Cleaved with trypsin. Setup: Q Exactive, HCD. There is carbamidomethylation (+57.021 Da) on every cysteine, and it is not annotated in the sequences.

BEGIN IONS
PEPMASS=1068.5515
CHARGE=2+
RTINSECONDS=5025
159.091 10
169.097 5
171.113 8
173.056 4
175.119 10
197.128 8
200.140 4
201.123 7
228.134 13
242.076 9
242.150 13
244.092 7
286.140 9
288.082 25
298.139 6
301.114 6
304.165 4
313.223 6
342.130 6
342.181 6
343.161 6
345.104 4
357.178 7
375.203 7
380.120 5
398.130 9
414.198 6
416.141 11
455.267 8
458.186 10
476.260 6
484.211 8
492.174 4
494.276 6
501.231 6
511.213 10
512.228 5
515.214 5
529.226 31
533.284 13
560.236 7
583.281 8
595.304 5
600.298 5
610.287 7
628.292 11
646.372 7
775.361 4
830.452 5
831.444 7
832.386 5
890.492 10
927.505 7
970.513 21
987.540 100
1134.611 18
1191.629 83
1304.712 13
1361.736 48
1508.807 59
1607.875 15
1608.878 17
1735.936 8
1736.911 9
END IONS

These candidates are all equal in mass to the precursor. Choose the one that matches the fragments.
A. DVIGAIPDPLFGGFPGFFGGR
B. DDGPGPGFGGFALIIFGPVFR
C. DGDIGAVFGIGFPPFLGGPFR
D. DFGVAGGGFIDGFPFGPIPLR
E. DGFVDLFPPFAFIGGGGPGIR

C: DGDIGAVFGIGFPPFLGGPFR.

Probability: 99%
Ion assignments: 175.119: y1, 476.260: y4, 533.284: y5, 646.372: y6, 890.492: y8, 987.540: y9, 1134.611: y10, 1191.629: y11, 1304.712: y12, 1361.736: y13, 1508.807: y14, 1607.875: y15, 1735.936: y17, 173.056: b2, 288.082: b3, 458.186: b5, 529.226: b6, 628.292: b7, 775.361: b8, 832.386: b9, 970.513: y9-NH3, 831.444: y16-NH3 2+, 511.213: b6-H2O, 610.287: b7-H2O, 501.231: a6, 600.298: a7, 171.113: int(IG), 228.134: int(GAV), 242.150: int(IGA), 286.140: int(GDI), 304.165: int(VFG), 342.181: int(FPP), 343.161: int(GDIG), 357.178: int(DIGA), 375.203: int(GAVF), 455.267: int(PPFL), 1608.878: y15 isotope